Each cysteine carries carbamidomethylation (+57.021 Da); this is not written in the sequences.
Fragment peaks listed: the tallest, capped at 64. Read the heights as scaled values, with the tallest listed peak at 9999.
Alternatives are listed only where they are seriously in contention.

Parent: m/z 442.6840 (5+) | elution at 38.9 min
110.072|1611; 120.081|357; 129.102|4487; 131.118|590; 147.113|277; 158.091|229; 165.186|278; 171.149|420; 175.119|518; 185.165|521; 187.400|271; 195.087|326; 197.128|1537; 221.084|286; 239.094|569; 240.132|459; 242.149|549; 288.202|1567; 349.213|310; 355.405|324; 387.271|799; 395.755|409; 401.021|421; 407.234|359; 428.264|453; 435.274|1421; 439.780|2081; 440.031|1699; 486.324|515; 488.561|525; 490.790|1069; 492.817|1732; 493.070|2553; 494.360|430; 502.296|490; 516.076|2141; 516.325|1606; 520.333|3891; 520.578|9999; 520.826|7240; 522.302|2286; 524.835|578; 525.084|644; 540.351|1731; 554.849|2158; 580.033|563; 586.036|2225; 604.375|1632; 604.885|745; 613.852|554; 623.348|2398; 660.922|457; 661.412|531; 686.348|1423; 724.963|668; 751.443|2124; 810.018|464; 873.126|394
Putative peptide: IQLVHGLKLVKTKKTSFLR
Estimated confidence: 0.99
Other candidates: -
Mods: none
Molecular formula: C103H181N29O24
Calculated mass: 2208.3834 Da
Error: +0.1 ppm
Residues whose order the peaks leave open: I1-Q2, L3-V4, G6-L7, T12-K13
Peak labels: 110.072 -> imm H, 120.081 -> imm F, 158.091 -> y1-NH3, 175.119 -> y1, 242.149 -> b2, 288.202 -> y2, 435.274 -> y3, 490.790 -> y8²⁺, 492.817 -> b9-H2O²⁺, 522.302 -> y4, 540.351 -> y14³⁺, 554.849 -> y9²⁺, 586.036 -> y15³⁺, 604.375 -> y10²⁺, 623.348 -> y5, 660.922 -> y11²⁺, 724.963 -> y12²⁺, 751.443 -> y6, 810.018 -> y14²⁺

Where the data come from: The material is from Homo sapiens. Protein digestion was performed with trypsin. Peptide fragmentation: HCD.